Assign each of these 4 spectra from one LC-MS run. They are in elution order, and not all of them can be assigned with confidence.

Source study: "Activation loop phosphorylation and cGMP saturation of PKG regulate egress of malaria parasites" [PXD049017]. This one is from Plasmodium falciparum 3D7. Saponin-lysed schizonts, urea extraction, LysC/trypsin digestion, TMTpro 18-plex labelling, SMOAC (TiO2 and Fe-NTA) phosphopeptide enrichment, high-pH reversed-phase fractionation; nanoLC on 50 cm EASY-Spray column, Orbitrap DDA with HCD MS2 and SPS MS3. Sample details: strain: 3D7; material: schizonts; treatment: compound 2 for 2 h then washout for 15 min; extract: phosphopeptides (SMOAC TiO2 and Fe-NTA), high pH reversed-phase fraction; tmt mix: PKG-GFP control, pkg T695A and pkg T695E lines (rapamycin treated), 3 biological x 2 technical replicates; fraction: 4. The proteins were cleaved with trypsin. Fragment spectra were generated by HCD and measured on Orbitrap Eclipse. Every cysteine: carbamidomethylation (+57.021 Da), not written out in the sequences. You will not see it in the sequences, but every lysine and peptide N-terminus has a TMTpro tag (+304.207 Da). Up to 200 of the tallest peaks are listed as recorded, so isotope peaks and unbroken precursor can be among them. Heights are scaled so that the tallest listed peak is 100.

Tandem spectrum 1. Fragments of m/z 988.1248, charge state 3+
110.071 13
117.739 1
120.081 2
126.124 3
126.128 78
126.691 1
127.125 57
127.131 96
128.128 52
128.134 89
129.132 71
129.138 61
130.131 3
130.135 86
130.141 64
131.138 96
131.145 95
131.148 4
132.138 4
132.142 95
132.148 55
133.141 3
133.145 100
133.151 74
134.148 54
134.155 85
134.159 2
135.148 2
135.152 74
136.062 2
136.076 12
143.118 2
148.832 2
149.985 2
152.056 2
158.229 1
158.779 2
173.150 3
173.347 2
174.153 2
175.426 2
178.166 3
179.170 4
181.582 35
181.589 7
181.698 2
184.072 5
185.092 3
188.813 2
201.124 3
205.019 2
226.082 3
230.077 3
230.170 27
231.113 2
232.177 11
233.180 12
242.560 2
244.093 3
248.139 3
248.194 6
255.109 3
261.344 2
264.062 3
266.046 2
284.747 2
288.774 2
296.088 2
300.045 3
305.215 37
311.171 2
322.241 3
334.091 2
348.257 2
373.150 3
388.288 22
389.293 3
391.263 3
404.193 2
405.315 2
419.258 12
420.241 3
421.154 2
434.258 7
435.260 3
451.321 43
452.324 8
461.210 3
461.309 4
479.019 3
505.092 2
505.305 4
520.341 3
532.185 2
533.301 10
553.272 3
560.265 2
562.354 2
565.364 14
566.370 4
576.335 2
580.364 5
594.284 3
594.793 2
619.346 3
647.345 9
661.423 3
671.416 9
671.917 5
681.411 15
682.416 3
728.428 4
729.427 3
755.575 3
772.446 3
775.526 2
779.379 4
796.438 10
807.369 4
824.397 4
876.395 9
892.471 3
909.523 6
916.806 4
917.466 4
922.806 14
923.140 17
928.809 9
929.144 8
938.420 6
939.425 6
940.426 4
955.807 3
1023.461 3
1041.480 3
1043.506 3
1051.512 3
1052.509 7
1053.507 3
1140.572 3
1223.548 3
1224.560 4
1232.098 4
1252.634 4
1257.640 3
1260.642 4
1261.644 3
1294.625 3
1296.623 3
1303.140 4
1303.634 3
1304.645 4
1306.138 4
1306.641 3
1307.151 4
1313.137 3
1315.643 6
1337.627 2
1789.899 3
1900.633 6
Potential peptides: {"NNNCS(ph)FMS(ph)SDKLDTEK": "75%", "NNNCSFMS(ph)S(ph)DKLDTEK": "15%", "NNNCS(ph)FMSS(ph)DKLDTEK": "5%"}
The site of the modification is ambiguous.
From protein: PH domain-containing protein (PF3D7_1141300, Q8IHV2)
Identified fragments, assuming the first: 133.15 = reporter ion, 127.13 = reporter ion, 131.14 = reporter ion, 131.15 = reporter ion, 132.14 = reporter ion, 128.13 = reporter ion, 130.14 = reporter ion, 134.16 = reporter ion, 126.13 = reporter ion, 135.15 = reporter ion, 133.15 = reporter ion, 129.13 = reporter ion, 130.14 = reporter ion, 129.14 = reporter ion, 127.13 = reporter ion, 132.15 = reporter ion, 134.15 = reporter ion, 128.13 = reporter ion, 451.32 = y1, 305.22 = intact tag, 681.41 = y3, 419.26 = b1, 796.44 = y4, 533.30 = b2, 647.35 = b3, 876.40 = b5-H3PO4, 671.42 = y6^2, 452.32 = y1+i, 909.52 = y5, 580.36 = y2, 671.92 = y6^2+i, 505.31 = a2, 131.15 = reporter ion, 132.14 = reporter ion, 807.37 = b4, 779.38 = a4, 682.42 = y3+i, 772.45 = y8^2, 1023.46 = b6-H3PO4, 391.26 = a1, 133.14 = reporter ion, 619.35 = a3, 661.42 = int(DKL), 126.12 = reporter ion, 130.13 = reporter ion, 135.15 = reporter ion, 120.08 = imm F, 562.35 = y2-H2O, 134.16 = reporter ion

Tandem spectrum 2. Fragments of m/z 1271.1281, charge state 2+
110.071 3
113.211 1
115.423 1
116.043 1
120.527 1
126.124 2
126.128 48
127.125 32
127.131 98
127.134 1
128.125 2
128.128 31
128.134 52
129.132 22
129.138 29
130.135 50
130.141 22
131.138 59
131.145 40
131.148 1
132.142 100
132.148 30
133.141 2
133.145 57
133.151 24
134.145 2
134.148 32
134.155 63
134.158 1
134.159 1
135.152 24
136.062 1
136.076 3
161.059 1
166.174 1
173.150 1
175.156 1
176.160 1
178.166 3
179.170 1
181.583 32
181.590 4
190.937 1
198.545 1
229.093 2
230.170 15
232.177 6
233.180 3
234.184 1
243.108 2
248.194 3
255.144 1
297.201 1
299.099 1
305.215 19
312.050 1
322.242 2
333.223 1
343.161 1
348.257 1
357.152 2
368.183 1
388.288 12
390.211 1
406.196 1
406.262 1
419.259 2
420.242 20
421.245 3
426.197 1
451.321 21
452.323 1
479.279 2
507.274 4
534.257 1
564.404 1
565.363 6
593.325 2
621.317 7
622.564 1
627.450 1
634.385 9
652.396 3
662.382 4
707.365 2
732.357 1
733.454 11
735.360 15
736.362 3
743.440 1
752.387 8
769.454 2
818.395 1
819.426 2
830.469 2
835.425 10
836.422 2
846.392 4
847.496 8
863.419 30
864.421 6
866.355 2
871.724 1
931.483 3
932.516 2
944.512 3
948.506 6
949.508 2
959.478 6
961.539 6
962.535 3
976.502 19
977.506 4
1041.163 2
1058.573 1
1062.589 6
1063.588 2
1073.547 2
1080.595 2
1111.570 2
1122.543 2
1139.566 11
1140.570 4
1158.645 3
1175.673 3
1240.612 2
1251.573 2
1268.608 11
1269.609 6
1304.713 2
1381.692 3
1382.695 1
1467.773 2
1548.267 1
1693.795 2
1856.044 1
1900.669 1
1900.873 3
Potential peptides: {"DSNNQLYELTNNVS(ph)NK": "99%"}
Formula: C92[13C]14H172N25[15N]4O40P
From protein: Uncharacterized protein (PF3D7_0813100, Q8IAW6)
Order taken from the database: T10-V13
Identified fragments: 132.14 = reporter ion, 127.13 = reporter ion, 134.16 = reporter ion, 131.14 = reporter ion, 133.15 = reporter ion, 128.13 = reporter ion, 130.14 = reporter ion, 126.13 = reporter ion, 131.15 = reporter ion, 134.15 = reporter ion, 127.13 = reporter ion, 128.13 = reporter ion, 132.15 = reporter ion, 863.42 = b5, 129.14 = reporter ion, 133.15 = reporter ion, 135.15 = reporter ion, 129.13 = reporter ion, 130.14 = reporter ion, 451.32 = y1, 420.24 = b1, 976.50 = b6, 305.22 = intact tag, 735.36 = b4, 1139.57 = b7, 1268.61 = b8, 733.45 = y4-H3PO4, 835.43 = a5, 634.39 = y3-H3PO4, 847.50 = y5-H3PO4, 621.32 = b3, 1062.59 = y7-H3PO4, 565.36 = y2, 864.42 = b5+i, 948.51 = a6, 1269.61 = b8+i, 961.54 = y6-H3PO4, 959.48 = b6-NH3, 846.39 = b5-NH3, 977.51 = b6+i, 507.27 = b2, 1140.57 = b7+i, 1381.69 = b9, 1175.67 = y8-H3PO4, 136.08 = imm Y, 421.25 = b1+i, 736.36 = b4+i, 962.54 = y6-H3PO4+i, 1111.57 = a7, 1251.57 = b8-NH3, 707.37 = a4, 1122.54 = b7-NH3, 133.14 = reporter ion, 1467.77 = y10-H3PO4, 128.13 = reporter ion, 1304.71 = y9-H3PO4, 836.42 = a5+i, 134.15 = reporter ion, 243.11 = int(NQ), 1063.59 = y7-H3PO4+i, 229.09 = int(NN), 1240.61 = a8, 1693.80 = b12-NH3, 949.51 = a6+i, 593.33 = a3, 126.12 = reporter ion, 357.15 = int(NNQ), 479.28 = a2, 406.20 = int(LYE), 534.26 = int(QLYE), 131.15 = reporter ion, 452.32 = y1+i, 127.13 = reporter ion, 1382.70 = b9+i, 732.36 = y3, 134.16 = reporter ion, 134.16 = reporter ion

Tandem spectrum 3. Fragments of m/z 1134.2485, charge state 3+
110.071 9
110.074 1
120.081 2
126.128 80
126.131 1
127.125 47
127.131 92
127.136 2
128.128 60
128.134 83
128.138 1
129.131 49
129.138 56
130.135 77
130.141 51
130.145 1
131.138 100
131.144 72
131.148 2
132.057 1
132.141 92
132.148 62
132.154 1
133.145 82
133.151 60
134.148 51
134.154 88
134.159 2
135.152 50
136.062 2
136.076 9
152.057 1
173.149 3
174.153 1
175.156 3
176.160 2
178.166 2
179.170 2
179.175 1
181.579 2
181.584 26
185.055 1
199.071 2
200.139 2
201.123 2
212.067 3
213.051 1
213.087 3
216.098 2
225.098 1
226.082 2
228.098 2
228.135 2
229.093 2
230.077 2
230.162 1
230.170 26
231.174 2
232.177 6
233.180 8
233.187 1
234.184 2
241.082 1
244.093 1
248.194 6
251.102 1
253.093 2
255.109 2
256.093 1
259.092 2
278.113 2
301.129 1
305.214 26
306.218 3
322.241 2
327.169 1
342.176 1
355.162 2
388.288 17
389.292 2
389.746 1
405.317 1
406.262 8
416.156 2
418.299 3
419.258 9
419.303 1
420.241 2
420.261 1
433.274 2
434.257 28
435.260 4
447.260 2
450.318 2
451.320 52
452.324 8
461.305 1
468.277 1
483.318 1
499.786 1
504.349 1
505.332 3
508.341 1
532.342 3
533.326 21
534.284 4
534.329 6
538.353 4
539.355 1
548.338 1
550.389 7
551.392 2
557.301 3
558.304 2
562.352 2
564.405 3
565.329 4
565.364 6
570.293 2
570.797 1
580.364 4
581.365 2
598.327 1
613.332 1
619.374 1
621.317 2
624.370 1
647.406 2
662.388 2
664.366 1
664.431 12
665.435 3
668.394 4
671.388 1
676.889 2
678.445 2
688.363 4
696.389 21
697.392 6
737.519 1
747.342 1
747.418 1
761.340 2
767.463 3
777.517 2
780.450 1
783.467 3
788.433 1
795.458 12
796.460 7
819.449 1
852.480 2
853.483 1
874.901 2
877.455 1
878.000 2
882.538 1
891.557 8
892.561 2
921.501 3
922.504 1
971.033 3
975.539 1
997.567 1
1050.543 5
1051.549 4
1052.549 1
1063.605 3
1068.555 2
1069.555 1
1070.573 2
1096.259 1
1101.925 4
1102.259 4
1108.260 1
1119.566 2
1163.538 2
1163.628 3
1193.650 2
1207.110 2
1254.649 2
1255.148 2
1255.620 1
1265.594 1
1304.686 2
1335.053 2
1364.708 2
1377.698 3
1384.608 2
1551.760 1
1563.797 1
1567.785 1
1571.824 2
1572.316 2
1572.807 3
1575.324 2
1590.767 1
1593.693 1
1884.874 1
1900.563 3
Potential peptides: {"EVYVGS(ph)EIAEGEKEEGDNINVK": "99%"}
Formula: C126[13C]21H238N29[15N]6O53P
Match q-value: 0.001
From protein: WD repeat-containing protein (PF3D7_0606600, C6KSR4)
Order taken from the database: S6-I8, A9-E15, G16-D17
Identified fragments: 131.14 = reporter ion, 132.14 = reporter ion, 127.13 = reporter ion, 134.15 = reporter ion, 128.13 = reporter ion, 133.15 = reporter ion, 126.13 = reporter ion, 130.14 = reporter ion, 131.14 = reporter ion, 132.15 = reporter ion, 128.13 = reporter ion, 133.15 = reporter ion, 129.14 = reporter ion, 451.32 = y1, 134.15 = reporter ion, 130.14 = reporter ion, 135.15 = reporter ion, 129.13 = reporter ion, 127.13 = reporter ion, 434.26 = b1, 305.21 = intact tag, 696.39 = b3, 533.33 = b2, 664.43 = y3, 795.46 = b4, 136.08 = imm Y, 891.56 = y5, 406.26 = a1, 452.32 = y1+i, 550.39 = y2, 796.46 = b4+i, 697.39 = b3+i, 534.33 = b2+i, 1050.54 = b7-H3PO4, 1051.55 = b7-H3PO4+i, 435.26 = b1+i, 668.39 = a3, 505.33 = a2, 921.50 = b6-H3PO4, 1063.61 = y7, 665.44 = y3+i, 1163.63 = b8-H3PO4, 306.22 = intact tag+i, 767.46 = a4, 228.14 = int(NI), 892.56 = y5+i, 777.52 = y4, 230.08 = int(DN), 551.39 = y2+i, 131.15 = reporter ion, 647.41 = y3-NH3, 200.14 = int(NI-CO), 1070.57 = y14^2, 127.14 = reporter ion, 1255.15 = y18-H3PO4^2+i, 1254.65 = y18-H3PO4^2, 259.09 = int(EE), 562.35 = int(EK), 852.48 = b5, 134.16 = reporter ion, 342.18 = int(NIN), 126.13 = reporter ion, 130.15 = reporter ion, 1052.55 = b7-H3PO4+2i, 853.48 = b5+i, 132.15 = reporter ion, 241.08 = int(EE-H2O), 619.37 = int(GEK), 922.50 = b6-H3PO4+i, 128.14 = reporter ion

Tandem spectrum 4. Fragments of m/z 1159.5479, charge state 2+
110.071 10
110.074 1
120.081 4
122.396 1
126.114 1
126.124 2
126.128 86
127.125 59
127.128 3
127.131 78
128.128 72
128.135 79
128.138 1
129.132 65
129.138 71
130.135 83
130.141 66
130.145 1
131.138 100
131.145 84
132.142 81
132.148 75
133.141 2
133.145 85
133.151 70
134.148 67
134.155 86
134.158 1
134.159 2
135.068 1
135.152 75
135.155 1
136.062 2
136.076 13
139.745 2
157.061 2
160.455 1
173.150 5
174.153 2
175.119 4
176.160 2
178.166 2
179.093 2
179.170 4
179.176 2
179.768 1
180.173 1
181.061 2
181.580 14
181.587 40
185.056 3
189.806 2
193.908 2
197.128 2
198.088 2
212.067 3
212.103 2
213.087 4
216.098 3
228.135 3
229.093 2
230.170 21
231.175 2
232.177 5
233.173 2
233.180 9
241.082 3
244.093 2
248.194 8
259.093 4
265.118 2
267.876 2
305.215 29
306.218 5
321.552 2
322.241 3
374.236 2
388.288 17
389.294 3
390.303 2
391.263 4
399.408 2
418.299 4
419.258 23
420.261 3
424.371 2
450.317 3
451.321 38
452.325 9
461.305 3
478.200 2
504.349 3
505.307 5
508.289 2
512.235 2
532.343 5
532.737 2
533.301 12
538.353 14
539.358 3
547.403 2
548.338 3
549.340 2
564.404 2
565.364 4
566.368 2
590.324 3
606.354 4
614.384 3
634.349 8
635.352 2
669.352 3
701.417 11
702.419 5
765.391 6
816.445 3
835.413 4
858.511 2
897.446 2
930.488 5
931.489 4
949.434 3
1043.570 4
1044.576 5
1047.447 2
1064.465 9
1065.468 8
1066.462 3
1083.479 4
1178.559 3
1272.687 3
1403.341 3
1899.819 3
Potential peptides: {"NNTMS(ph)DDILNDYSK": "99%"}
Formula: C82[13C]14H155N20[15N]4O37PS
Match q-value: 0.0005
From protein: Erythrocyte membrane-associated antigen (PF3D7_0703500, Q8IC35)
Order taken from the database: S5-I8
Identified fragments: 131.14 = reporter ion, 126.13 = reporter ion, 134.16 = reporter ion, 133.15 = reporter ion, 131.15 = reporter ion, 130.14 = reporter ion, 132.14 = reporter ion, 128.14 = reporter ion, 127.13 = reporter ion, 132.15 = reporter ion, 135.15 = reporter ion, 128.13 = reporter ion, 129.14 = reporter ion, 133.15 = reporter ion, 134.15 = reporter ion, 130.14 = reporter ion, 129.13 = reporter ion, 127.13 = reporter ion, 451.32 = y1, 305.22 = intact tag, 419.26 = b1, 538.35 = y2, 136.08 = imm Y, 533.30 = b2, 701.42 = y3, 1064.47 = b7-H3PO4, 452.33 = y1+i, 1065.47 = b7-H3PO4+i, 634.35 = b3, 765.39 = b4, 930.49 = y5, 702.42 = y3+i, 505.31 = a2, 306.22 = intact tag+i, 931.49 = y5+i, 391.26 = a1, 606.35 = a3, 1043.57 = y6, 1066.46 = b7-H3PO4+2i, 816.45 = y4, 127.13 = reporter ion, 949.43 = b6-H3PO4, 420.26 = b1+i, 539.36 = y2+i, 635.35 = b3+i, 134.16 = reporter ion, 133.14 = reporter ion, 126.12 = reporter ion, 128.14 = reporter ion, 130.15 = reporter ion, 134.16 = reporter ion, 135.16 = reporter ion